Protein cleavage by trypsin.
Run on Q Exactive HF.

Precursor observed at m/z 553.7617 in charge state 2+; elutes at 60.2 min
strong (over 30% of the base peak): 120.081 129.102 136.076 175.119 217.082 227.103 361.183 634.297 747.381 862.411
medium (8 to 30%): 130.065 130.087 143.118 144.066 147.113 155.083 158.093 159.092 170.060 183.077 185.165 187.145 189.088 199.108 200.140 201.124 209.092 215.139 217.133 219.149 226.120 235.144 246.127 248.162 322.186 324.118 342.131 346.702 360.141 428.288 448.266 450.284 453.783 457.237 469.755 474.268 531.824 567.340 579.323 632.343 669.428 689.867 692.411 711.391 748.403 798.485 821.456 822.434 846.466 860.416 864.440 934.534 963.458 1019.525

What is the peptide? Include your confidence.
(+42.01)-TTDIC(+57.02)IGER
Match confidence: 0.99

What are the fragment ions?
b1	144.066
y1-NH3	158.093
y1	175.119
b2-H2O	227.103
b3-H2O	342.131
b3	360.141
y3	361.183
y4-NH3	457.237
y4	474.268
y5	634.297
y6	747.381
y7	862.411
y8	963.458

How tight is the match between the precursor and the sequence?
Computed m/z 553.7610, giving +1.3 ppm error.

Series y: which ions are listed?
y1, y3, y4, y5, y6, y7 and y8.